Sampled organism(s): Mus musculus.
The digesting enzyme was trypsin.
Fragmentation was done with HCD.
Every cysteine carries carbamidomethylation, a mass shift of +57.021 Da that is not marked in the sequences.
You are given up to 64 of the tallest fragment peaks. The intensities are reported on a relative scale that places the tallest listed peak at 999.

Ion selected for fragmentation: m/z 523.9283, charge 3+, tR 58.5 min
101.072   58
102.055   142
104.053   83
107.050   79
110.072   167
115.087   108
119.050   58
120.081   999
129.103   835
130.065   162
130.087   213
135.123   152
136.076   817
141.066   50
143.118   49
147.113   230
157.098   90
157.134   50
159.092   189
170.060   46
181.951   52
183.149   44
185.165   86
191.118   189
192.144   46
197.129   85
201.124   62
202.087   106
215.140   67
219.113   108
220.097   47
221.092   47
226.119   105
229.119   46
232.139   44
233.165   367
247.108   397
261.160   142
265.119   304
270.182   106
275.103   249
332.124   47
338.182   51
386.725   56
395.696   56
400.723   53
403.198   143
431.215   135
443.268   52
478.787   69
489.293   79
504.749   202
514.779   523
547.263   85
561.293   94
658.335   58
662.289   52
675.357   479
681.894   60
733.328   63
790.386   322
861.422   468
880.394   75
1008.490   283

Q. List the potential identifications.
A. EYGVIFAN[+0.9840]GERWK
Reliability: 99%

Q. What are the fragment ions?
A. 102.06 [a1] | 120.08 [F immonium] | 129.10 [y1-H2O] | 130.09 [y1-NH3] | 136.08 [Y immonium] | 147.11 [y1] | 157.10 [GV internal] | 159.09 [W immonium] | 191.12 [FA-CO internal] | 219.11 [FA internal] | 221.09 [YG internal] | 233.17 [IF-CO internal] | 261.16 [IF internal] | 265.12 [a2] | 270.18 [GVI internal] | 275.10 [b2-H2O] | 332.12 [b3-H2O] | 338.18 [y5++] | 395.70 [y6++] | 431.22 [y7++] | 489.29 [y3] | 504.75 [y8++] | 561.29 [y9++] | 658.34 [y5-NH3] | 675.36 [y5] | 790.39 [y6] | 861.42 [y7] | 1008.49 [y8]